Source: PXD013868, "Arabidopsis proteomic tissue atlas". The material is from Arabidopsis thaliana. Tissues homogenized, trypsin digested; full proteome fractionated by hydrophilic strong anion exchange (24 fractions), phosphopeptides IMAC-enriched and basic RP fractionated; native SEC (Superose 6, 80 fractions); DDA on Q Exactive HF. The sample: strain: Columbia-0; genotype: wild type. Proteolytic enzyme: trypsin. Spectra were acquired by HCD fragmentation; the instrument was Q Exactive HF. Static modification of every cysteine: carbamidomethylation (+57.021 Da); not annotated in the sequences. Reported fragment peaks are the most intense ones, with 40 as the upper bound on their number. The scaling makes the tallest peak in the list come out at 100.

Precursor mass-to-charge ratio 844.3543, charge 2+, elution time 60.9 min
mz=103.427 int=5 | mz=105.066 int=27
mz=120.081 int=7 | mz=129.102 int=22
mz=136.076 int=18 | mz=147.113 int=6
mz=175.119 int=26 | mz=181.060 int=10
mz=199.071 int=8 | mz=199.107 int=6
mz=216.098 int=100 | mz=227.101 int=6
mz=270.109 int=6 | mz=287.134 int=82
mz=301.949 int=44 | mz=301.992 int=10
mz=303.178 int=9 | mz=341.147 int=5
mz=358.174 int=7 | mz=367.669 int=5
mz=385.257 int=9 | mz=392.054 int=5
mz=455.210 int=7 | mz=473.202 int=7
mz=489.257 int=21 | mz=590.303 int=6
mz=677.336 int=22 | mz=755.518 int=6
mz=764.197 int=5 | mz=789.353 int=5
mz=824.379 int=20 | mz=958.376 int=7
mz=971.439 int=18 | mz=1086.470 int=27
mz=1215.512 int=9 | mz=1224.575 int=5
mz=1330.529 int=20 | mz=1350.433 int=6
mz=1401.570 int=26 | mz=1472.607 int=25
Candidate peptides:
#1 SQAADEDFM(ox)STWQR | 99%
Molecular formula: C70H102N20O27S
Calculated monoisotopic mass: 1686.6944 Da
Error: -0.2 ppm
Explained intensity: 68%
Cleavages seen: 12 of 13
Measured neutral mass: 1686.694 Da
Fragment ions: b2 (216.098), b3 (287.134), y8 (1086.470), y1 (175.119), y11 (1401.570), y12 (1472.607), y5 (677.336), y3 (489.257), y10 (1330.529), y6 (824.379), y7 (971.439), y2 (303.178), y9 (1215.512), b2-NH3 (199.071), b5 (473.202), imm(F) (120.081), b4 (358.174), y4 (590.303), b3-NH3 (270.109), b4-NH3 (341.147)